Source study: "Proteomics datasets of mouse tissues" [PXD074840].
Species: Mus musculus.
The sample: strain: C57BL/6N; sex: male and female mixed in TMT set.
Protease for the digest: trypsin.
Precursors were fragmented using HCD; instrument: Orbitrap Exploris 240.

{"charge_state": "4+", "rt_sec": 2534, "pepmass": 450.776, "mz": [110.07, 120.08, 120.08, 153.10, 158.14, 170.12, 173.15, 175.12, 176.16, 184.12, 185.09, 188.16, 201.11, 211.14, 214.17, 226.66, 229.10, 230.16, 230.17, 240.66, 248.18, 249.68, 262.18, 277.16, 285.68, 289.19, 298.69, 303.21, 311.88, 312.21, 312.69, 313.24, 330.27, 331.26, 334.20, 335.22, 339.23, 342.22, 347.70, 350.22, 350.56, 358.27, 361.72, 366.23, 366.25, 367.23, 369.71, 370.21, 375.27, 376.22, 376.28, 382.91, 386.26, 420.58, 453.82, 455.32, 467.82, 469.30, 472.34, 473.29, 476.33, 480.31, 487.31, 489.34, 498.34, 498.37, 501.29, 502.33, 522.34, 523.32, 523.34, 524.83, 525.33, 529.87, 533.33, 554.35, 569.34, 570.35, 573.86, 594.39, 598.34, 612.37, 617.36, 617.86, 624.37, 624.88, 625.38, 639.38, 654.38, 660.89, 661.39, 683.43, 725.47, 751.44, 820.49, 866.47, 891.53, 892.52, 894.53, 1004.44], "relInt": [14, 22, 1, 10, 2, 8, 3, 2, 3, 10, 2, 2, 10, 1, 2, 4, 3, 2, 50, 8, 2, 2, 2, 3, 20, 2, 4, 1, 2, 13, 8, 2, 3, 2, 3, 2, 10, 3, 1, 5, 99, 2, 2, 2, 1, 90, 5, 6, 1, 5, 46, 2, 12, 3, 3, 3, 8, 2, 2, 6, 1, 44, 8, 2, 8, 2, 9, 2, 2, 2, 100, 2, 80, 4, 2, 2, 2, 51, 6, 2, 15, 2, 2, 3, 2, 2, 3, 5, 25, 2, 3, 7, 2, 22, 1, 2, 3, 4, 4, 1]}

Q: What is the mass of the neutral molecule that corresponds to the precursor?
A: That works out to 1799.075 Da: (m/z − 1.00728) × 4.

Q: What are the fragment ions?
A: 376.28 is y1, 523.34 is y2, 262.18 is y2^2+, 654.38 is y3, 751.44 is y4, 376.22 is y4^2+, 866.47 is y5, 612.37 is y6^2+, 660.89 is y7^2+, 367.23 is b1, 184.12 is b1^2+, 480.31 is b2, 240.66 is b2^2+, 289.19 is b3^2+, 467.82 is b4^2+, 312.21 is b4^3+, 525.33 is b5^2+, 350.56 is b5^3+, 573.86 is b6^2+, 382.91 is b6^3+, 639.38 is b7^2+, 358.27 is y1-H2O, 339.23 is a1, 201.11 is int. PM-CO, 211.14 is int. LP, 229.10 is int. PM, 455.32 is int. PK[TMT6plex], 473.29 is int. K[TMT6plex]D, 570.35 is int. PK[TMT6plex]D, 683.43 is int. LPK[TMT6plex]D, 110.07 is imm H, 120.08 is imm F, 230.17 is intact tag, 661.39 is y7^2+ isotope

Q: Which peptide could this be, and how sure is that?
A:
1) [TMT6plex]-HLPK[TMT6plex]DPMFK[TMT6plex] - confident, 99%

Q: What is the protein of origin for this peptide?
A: Citrate synthase, mitochondrial (Cs, Q9CZU6), residues 367 to 375 (shared; other genes: 1).